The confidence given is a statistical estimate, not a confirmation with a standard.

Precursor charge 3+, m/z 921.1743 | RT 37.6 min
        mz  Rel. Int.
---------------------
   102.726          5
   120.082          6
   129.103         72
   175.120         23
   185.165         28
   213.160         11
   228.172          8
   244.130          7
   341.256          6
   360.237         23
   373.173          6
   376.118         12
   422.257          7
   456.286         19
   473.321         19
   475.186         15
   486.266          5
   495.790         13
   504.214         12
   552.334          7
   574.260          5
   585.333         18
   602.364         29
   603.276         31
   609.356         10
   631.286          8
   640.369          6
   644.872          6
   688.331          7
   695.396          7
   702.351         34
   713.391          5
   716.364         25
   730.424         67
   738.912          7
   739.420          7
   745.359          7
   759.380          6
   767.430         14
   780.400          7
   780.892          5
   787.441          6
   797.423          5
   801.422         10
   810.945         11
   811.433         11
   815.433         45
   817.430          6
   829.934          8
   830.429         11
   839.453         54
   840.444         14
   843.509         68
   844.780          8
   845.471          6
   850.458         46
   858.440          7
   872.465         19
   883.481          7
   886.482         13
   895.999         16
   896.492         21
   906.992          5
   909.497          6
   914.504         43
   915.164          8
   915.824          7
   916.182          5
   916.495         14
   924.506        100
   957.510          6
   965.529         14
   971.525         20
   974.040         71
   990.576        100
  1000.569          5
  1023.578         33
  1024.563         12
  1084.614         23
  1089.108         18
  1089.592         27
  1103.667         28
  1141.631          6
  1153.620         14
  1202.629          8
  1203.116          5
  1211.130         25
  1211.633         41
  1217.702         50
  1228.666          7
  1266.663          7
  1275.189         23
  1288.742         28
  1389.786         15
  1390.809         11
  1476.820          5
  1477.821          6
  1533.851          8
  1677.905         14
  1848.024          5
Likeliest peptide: LVKDEMVVGLGSGSTANLFIQELGKR
Reliability: 99%
Modified residues: none
Formula: C121H205N33O38S
Explained intensity: 79%
Backbone bonds with an ion: 24 of 25
Protein's organism: Methanococcus maripaludis
What each peak is:
imm F	120.082
y(1)	175.120
a(2)	185.165
b(2)	213.160
int. VK	228.172
int. KD	244.130
b(3)	341.256
y(3)	360.237
int. KDE	373.173
int. DEM	376.118
y(7)++	422.257
b(4)	456.286
y(4)	473.321
int. DEMV	475.186
b(9)++	486.266
y(8)++	495.790
int. KDEM	504.214
y(9)++	552.334
b(5)	585.333
y(5)	602.364
y(10)++	609.356
y(11)++	644.872
y(12)++	695.396
y(6)-NH3	713.391
b(6)	716.364
y(6)	730.424
y(13)++	738.912
y(13)++ M+1	739.420
y(14)++	767.430
a(7)	787.441
b(7)-H2O	797.423
y(15)++	810.945
b(7)	815.433
b(17)++	829.934
b(17)++ M+1	830.429
y(16)++	839.453
y(7)	843.509
y(24)+++	850.458
y(25)+++	883.481
b(18)++	886.482
y(17)++	895.999
b(8)-H2O	896.492
b(8)	914.504
p-H2O+++	915.164
y(18)++	924.506
y(19)-NH3++	965.529
b(9)	971.525
y(19)++	974.040
y(8)	990.576
y(20)++	1023.578
b(10)	1084.614
y(21)++	1089.108
y(9)	1103.667
b(11)	1141.631
y(22)++	1153.620
y(23)-NH3++	1202.629
y(23)++	1211.130
b(12)-NH3	1211.633
y(10)	1217.702
b(12)	1228.666
y(24)-NH3++	1266.663
y(24)++	1275.189
y(11)	1288.742
y(12)	1389.786
y(13)	1476.820
y(13) M+1	1477.821
y(14)	1533.851
y(16)	1677.905
y(18)	1848.024

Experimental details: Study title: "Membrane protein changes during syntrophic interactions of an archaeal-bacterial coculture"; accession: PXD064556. Species in the dataset: Nitratidesulfovibrio vulgaris str. Hildenborough and Methanococcus maripaludis S2. Recorded for this sample: treatment: monoculture; material: whole cells; medium: CCMA medium, anaerobic, 37 °C; time: stationary phase. The digesting enzyme was trypsin. Instrument: Orbitrap Exploris 480, HCD.